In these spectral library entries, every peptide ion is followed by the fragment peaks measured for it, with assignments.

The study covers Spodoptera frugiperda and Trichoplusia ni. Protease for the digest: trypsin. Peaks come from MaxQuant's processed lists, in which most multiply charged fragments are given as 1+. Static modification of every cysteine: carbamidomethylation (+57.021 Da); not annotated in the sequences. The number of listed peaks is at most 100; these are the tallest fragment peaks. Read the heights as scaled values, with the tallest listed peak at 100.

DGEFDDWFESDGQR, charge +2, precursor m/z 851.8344
• 838.369/100% y7
• 1254.503/71% y10
• 1024.449/64% y8
• 691.301/53% y6
• 360.199/49% y3
• 302.098/41% b3
• 562.258/39% y5
• 1401.572/36% y11
• 1139.477/36% y9
• 173.056/17% b2
• 378.130/13% int(FDD)
• 120.081/13% immonium F
• 175.119/8% y1
• 284.088/8% b3-H2O
• 564.199/7% b5
• 475.227/7% y4
• 673.289/7% y6-H2O
• 159.092/7% immonium W
• 274.100/5% a3
• 145.061/5% a2
• 277.118/5% int(EF)
• 1006.428/4%
• 263.102/4% int(FD)
• 187.070/4% int(GE)
• 443.157/4%
• 518.195/4%
• 821.345/4% y7-NH3
• 865.297/4% b7
• 679.226/4% b6
• 130.049/4%
• 546.188/4% b5-H2O
• 449.169/4% b4
• 417.137/4%
• 536.214/3%
• 661.211/3% b6-H2O
• 1236.493/3% y10-H2O
• 231.113/3%
• 674.280/3% y6-NH3
• 403.161/3%
• 1121.455/3%
• 693.255/2%
• 343.171/2% y3-NH3
• 847.287/2% b7-H2O
• 1384.555/2% y11-NH3
• 842.826/2% precursor-H2O^2+
• 259.107/2% int(EF-H2O)
• 431.156/2% b4-H2O
• 820.350/2%
• 545.230/2% y5-NH3
• 235.107/1% int(FD-CO)
• 489.162/1%
• 186.088/1% int(GQ)
• 303.177/1% y2
• 705.247/1%
• 802.351/1%
• 267.060/1%
• 574.182/1%
• 458.200/1% y4-NH3
• 643.199/1%
• 306.157/1%
• 374.137/1%
• 249.122/1% int(EF-CO)
• 404.153/1%
• 532.164/1%
• 371.121/1%
• 994.365/1% b8-H2O
Reliability: confident, 99%

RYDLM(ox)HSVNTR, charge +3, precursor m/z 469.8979
• 1343.683/100%
• 576.310/80% y5
• 1325.671/51%
• 713.370/51% y6
• 631.322/40% b5-CH4SO
• 435.200/40% b3
• 548.283/38% b4
• 489.279/33% y4
• 1407.681/31% precursor
• 695.318/27% b5
• 740.384/14%
• 390.210/14% y3
• 768.378/12% b6-CH4SO
• 695.361/12% y6-H2O
• 855.411/11% b7-CH4SO
• 463.894/9% precursor-H2O^3+
• 402.696/8%
• 832.378/7% b6
• 603.328/7%
• 919.410/7% b7
• 909.487/6% y8-CH4SO
• 175.119/5% y1
• 901.400/4% b7-H2O
• 827.411/4%
• 419.205/4%
• 586.293/4%
• 1154.555/3%
• 436.888/3%
• 398.706/3%
• 373.181/3% y3-NH3
• 558.299/3% y5-H2O
• 614.299/3%
• 454.739/3%
• 418.173/2% b3-NH3
• 407.205/2% a3
• 520.288/2% a4
• 891.416/2% a7
• 225.099/1% int(HS)
• 158.092/1% y1-NH3
• 534.763/1%
• 389.698/1%
• 796.403/1% y7-CH4SO
• 292.177/1% a2
• 559.287/1% y5-NH3
• 532.283/1%
• 565.310/1%
• 259.139/1% y2-NH3
• 159.112/1%
• 362.181/1%
• 487.249/1% y8^2+
• 276.167/1% y2
• 363.212/1%
• 362.696/1%
Reliability: confident, 99%

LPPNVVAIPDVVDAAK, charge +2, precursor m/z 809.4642
• 1504.838/100% y15
• 814.435/66% y8
• 1407.788/53% y14
• 1097.624/37% y11
• 998.551/33% y10
• 183.149/22% a2
• 691.416/19% b7
• 408.225/17% int(PPNV)
• 211.145/16% b2
• 927.518/13% y9
• 602.351/12% y6
• 212.103/11% int(PN)
• 404.215/11% y4
• 507.295/11% int(PPNVV)
• 311.172/10% int(PNV)
• 481.275/9% int(PNVVA)
• 578.332/9% int(PPNVVA)
• 594.357/9%
• 526.251/9% int(PDVVD)
• 380.228/9%
• 309.156/8% int(PPN)
• 503.280/8% y5
• 521.311/7% b5
• 903.486/4%
• 1196.693/4% y12
• 218.150/4% y2
• 289.188/4% y3
• 620.374/3% b6
• 147.113/3% y1
• 804.499/3% b8
• 668.326/3%
• 1310.726/3% y13
• 411.228/3% int(PDVV)
• 213.088/3% int(PD)
• 187.144/3%
• 876.421/3%
• 158.093/3%
• 410.243/3% int(PNVV)
• 178.209/3%
• 129.102/2% y1-H2O
• 126.055/2%
• 215.139/2%
• 178.203/2%
• 493.311/2% a5
• 1206.700/2%
• 944.495/2%
• 744.408/2% y15-NH3^2+
• 989.524/2%
• 312.158/2% int(PDV)
• 198.266/2%
• 647.344/2%
• 120.081/2%
• 836.327/2%
• 505.204/2%
• 894.466/2%
• 182.695/2%
• 195.112/2% int(PP)
• 171.347/2%
• 186.088/2%
• 136.076/2%
• 185.541/1%
• 130.087/1% y1-NH3
• 135.463/1%
Reliability: confident, 99%

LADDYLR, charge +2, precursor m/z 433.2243
• 752.358/100% y6
• 681.321/94% y5
• 451.267/37% y3
• 566.294/34% y4
• 157.134/34% a2
• 175.119/14% y1
• 185.129/13% b2
• 394.125/7% int(DDY)
• 271.177/6% y2-NH3
• 136.076/6% immonium Y
• 734.340/5%
• 302.099/4% int(ADD)
• 664.298/4% y5-NH3
• 288.203/4% y2
• 465.163/2% int(ADDY)
• 437.167/2%
• 549.268/2% y4-NH3
• 663.310/2% y5-H2O
• 158.092/2% y1-NH3
• 249.161/2% int(YL-CO)
• 279.099/1% int(DY)
• 691.311/1%
• 231.061/1% int(DD)
• 300.156/1% b3
• 363.024/1%
• 550.249/1%
• 762.332/1%
• 277.156/1% int(YL)
Reliability: confident, 99%